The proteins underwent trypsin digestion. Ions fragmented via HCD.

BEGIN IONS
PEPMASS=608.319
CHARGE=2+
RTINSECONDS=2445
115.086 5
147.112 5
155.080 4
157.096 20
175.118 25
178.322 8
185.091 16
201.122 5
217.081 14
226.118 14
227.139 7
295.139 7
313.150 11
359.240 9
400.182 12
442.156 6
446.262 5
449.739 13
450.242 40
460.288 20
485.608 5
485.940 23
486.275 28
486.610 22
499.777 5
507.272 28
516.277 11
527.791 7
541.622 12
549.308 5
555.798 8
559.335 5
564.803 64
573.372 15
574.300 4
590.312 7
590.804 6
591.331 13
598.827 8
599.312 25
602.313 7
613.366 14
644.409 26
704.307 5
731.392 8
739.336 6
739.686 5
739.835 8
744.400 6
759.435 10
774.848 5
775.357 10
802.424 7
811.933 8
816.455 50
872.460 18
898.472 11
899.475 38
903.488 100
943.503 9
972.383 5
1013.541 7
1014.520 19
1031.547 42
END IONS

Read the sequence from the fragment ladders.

Precursor m/z 608.319, charge 2+, neutral mass 1214.623 Da.

y series, C-terminal end first, starting from the mass of water plus a proton (19.018):
y1 175.118: +156.100 = R
y3 359.240: +184.122 = tentatively A + L/I, order unknown
y4 460.288: +101.048 = T
y5 573.372: +113.084 = L/I
y6 644.409: +71.037 = A
y7 759.435: +115.026 = D
y8 816.455: +57.020 = G
y9 903.488: +87.033 = S
y10 1031.547: +128.059 = Q
MH+ - last y ion: 184.08 = tentatively P + S, order unknown

Series: b; read from: N-terminus; start: a proton (1.007):
b2 185.091: +184.084 = tentatively P + S, order unknown
b3 313.150: +128.059 = Q
b4 400.182: +87.032 = S

Putting the steps together: [184.084]QSGDALT[184.122]R. This is not a full sequence. Leu and Ile weigh the same, so both are written L.

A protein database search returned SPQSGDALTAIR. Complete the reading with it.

The gap of 184.084 is SP, calculated 184.085.
The gap of 184.122 is AI, calculated 184.121.
Total: 1214.626 Da calculated, 1214.623 Da from the precursor.

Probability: 0.99
Fragment ions:
157.10  a2
175.12  y1
185.09  b2
226.12  internal PQ
295.14  b3-H2O
313.15  b3
359.24  y3
400.18  b4
460.29  y4
507.27  y10-H2O++
516.28  y10++
555.80  y11-H2O++
564.80  y11++
573.37  y5
599.31  parent-H2O++
644.41  y6
759.44  y7
816.46  y8
903.49  y9
1013.54  y10-H2O
1014.52  y10-NH3
1031.55  y10